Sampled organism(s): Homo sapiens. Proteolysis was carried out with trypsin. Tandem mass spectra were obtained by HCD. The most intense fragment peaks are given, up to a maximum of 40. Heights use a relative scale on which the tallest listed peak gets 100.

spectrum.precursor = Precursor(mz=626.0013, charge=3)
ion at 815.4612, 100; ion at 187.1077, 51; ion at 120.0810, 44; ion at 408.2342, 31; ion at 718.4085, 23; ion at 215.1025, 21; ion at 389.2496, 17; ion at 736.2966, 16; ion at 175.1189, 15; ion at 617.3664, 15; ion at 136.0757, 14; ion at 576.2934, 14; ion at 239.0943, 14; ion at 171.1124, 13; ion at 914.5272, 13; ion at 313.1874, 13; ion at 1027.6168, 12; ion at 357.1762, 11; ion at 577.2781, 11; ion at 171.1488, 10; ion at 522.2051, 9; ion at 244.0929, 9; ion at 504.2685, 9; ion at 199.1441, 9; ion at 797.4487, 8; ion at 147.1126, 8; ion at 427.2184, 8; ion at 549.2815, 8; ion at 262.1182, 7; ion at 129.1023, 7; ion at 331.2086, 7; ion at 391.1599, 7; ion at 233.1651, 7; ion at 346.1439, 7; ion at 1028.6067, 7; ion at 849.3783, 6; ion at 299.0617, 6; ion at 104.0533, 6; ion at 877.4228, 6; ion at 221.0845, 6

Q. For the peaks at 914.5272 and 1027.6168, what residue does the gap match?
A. The distance between the peaks is 113.0896, which fits the residue mass of leucine or isoleucine (L/I), 113.0841.

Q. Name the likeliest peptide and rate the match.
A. DVMFNEIIVPTLDTIR
Assignment confidence: near certain

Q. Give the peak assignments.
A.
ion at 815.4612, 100 y7; ion at 187.1077, 51 a2; ion at 120.0810, 44 imm F; ion at 408.2342, 31 y7++; ion at 718.4085, 23 y6; ion at 215.1025, 21 b2; ion at 389.2496, 17 y3; ion at 736.2966, 16 b6; ion at 175.1189, 15 y1; ion at 617.3664, 15 y5; ion at 136.0757, 14 n/a; ion at 576.2934, 14 n/a; ion at 239.0943, 14 n/a; ion at 171.1124, 13 n/a; ion at 914.5272, 13 y8; ion at 313.1874, 13 n/a; ion at 1027.6168, 12 y9; ion at 357.1762, 11 internal NEI; ion at 577.2781, 11 n/a; ion at 171.1488, 10 n/a; ion at 522.2051, 9 internal MFNE; ion at 244.0929, 9 internal NE; ion at 504.2685, 9 n/a; ion at 199.1441, 9 n/a; ion at 797.4487, 8 y7-H2O; ion at 147.1126, 8 n/a; ion at 427.2184, 8 internal PTLD; ion at 549.2815, 8 n/a; ion at 262.1182, 7 internal FN; ion at 129.1023, 7 n/a; ion at 331.2086, 7 n/a; ion at 391.1599, 7 internal FNE; ion at 233.1651, 7 n/a; ion at 346.1439, 7 b3; ion at 1028.6067, 7 n/a; ion at 849.3783, 6 b7; ion at 299.0617, 6 n/a; ion at 104.0533, 6 imm M; ion at 877.4228, 6 n/a; ion at 221.0845, 6 n/a

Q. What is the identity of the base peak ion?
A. m/z 815.4612 = y7; the last 7 residues (PTLDTIR), charge 1+.

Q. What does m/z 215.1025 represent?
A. Ion b2 is the peak at m/z 215.1025: the first 2 residues (DV), charge 1+.

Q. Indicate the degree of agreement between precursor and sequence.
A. From the calculated m/z, 626.0010, an error of +0.5 ppm follows.